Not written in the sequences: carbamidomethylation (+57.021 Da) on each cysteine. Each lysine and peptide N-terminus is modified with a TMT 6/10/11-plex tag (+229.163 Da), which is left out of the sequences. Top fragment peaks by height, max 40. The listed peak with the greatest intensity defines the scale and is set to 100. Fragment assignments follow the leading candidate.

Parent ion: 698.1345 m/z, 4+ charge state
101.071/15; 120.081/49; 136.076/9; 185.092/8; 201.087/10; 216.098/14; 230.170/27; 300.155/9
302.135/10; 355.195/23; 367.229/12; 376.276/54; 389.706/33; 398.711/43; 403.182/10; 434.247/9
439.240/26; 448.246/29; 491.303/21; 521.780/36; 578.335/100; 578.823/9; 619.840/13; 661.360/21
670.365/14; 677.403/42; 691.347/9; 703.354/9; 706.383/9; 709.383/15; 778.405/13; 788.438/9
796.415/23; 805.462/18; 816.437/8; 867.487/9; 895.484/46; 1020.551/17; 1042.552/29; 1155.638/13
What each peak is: imm(Q) 101.071 | imm(F) 120.081 | int AE 201.087 | int SQ 216.098 | intact tag 230.170 | int AEV 300.155 | int DSV 302.135 | b(4)++ 355.195 | b(1) 367.229 | y(1) 376.276 | b(5)-H2O++ 389.706 | b(5)++ 398.711 | int TTAE 403.182 | b(6)-H2O++ 439.240 | b(6)++ 448.246 | y(2) 491.303 | b(7)++ 521.780 | y(3) 578.335 | b(9)-H2O++ 619.840 | b(10)-H2O++ 670.365 | y(4) 677.403 | b(4) 709.383 | b(5)-H2O 778.405 | y(5)-NH3 788.438 | b(5) 796.415 | y(5) 805.462 | a(6) 867.487 | b(6) 895.484 | y(7) 1020.551 | b(7) 1042.552 | b(8) 1155.638
Peptide: HINDSVFLTTAEVISQQVSDK, 99%
Molecular formula: C117[13C]8H203N29[15N]2O40
Cleavages seen: 12 of 20
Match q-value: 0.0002
From protein: NADP-dependent malic enzyme (Me1, P13697)
Position in protein: 472-492
Measured neutral mass: 2788.509 Da

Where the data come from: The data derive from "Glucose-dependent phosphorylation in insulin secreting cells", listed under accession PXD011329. This sample is of Rattus norvegicus origin. Peptides were produced with trypsin as the protease. The data come from LTQ Orbitrap Elite.